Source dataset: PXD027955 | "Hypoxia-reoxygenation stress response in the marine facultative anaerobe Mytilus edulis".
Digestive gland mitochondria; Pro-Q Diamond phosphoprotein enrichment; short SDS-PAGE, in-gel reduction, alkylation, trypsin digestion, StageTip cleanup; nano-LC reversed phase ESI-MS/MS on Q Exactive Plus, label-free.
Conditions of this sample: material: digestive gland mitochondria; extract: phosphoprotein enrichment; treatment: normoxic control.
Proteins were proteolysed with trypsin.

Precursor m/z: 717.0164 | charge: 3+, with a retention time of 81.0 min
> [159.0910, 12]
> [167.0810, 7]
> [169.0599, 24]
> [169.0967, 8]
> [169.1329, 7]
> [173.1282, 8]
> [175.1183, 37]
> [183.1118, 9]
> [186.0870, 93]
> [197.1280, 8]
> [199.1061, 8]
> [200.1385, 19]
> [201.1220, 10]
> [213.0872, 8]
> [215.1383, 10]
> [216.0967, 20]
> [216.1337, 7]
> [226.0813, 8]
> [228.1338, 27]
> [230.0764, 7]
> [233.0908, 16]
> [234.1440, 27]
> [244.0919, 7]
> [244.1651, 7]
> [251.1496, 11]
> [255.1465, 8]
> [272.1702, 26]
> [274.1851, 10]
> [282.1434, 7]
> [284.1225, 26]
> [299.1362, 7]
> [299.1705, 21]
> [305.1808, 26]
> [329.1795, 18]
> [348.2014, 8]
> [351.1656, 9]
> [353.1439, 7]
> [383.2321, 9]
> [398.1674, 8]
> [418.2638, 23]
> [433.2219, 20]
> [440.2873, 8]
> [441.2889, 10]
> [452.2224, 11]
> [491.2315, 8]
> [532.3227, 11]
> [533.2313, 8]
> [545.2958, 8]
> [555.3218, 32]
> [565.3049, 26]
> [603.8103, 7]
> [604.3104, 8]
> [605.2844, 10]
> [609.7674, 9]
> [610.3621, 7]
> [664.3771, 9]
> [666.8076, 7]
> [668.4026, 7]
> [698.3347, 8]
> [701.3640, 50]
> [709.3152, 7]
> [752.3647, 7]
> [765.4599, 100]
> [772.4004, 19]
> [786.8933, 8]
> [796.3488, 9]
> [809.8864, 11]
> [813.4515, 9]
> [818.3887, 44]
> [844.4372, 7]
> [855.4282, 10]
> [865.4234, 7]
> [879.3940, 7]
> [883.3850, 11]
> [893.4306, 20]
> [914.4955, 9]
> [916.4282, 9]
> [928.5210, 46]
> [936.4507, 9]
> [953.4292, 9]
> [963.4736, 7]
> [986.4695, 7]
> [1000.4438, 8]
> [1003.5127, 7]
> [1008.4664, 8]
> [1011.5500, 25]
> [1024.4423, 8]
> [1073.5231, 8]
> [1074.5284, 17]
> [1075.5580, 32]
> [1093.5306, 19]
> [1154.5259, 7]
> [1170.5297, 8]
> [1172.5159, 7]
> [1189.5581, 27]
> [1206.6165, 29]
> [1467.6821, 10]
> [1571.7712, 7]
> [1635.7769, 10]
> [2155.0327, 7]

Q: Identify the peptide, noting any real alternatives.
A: ANLNTPADNYM[+15.9949]YPLHLASK (almost certain)

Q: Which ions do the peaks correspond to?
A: 169.0599 (b_2-NH3), 186.0870 (b_2), 201.1220 (y_4-NH3(2+)), 216.1337 (y_2-H2O), 234.1440 (y_2), 282.1434 (b_3-NH3), 284.1225 (internal-PAD), 299.1705 (b_3), 305.1808 (y_3), 329.1795 (internal-LNT), 348.2014 (internal-PLH), 383.2321 (y_7(2+)), 398.1674 (internal-PADN), 418.2638 (y_4), 532.3227 (internal-PLHLA), 555.3218 (y_5), 668.4026 (y_6), 765.4599 (y_7), 809.8864 (y_14-NH3(2+)), 818.3887 (y_14(2+)), 928.5210 (y_8), 1075.5580 (y_9), 1467.6821 (y_12), 1571.7712 (y_14-CH4SO), 1635.7769 (y_14)

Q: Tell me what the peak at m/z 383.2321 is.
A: mz=383.2321; ion=y_7(2+); description=the last 7 residues (PLHLASK), charge 2+

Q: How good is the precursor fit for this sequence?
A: Expected m/z 717.0176; deviation -1.7 ppm.

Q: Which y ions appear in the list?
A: y2, y3, y4, y5, y6, y7, y8, y9, y12 and y14.